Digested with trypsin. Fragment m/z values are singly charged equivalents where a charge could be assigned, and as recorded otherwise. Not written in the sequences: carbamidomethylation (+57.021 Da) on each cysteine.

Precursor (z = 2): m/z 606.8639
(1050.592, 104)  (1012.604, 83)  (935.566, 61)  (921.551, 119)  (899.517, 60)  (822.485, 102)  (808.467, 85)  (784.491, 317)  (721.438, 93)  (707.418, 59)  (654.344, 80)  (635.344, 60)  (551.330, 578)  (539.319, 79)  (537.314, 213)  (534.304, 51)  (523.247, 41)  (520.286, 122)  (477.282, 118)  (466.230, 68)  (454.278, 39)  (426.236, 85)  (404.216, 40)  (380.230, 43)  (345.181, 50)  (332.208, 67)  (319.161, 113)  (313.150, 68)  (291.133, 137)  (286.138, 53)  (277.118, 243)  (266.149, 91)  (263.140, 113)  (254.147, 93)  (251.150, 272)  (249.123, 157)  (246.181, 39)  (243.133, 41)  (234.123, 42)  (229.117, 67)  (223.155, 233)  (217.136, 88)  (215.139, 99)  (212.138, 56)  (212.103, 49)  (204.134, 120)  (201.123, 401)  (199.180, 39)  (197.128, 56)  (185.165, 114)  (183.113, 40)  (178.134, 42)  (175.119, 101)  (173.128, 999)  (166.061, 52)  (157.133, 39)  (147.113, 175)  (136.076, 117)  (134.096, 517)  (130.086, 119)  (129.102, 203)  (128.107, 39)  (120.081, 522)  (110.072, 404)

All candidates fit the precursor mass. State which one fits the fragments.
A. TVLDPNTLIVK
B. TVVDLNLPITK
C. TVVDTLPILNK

Choice A (TVLDPNTLIVK).

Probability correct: 0.99
Peaks accounted for: [(129.102, "y1-18"), (130.086, "y1-17"), (147.113, "y1"), (173.128, "a2"), (183.113, "b2-18"), (201.123, "b2"), (246.181, "y2"), (313.150, "PNT internal"), (426.236, "PNTL internal"), (539.319, "PNTLI internal"), (784.491, "y7"), (899.517, "y8"), (1012.604, "y9")]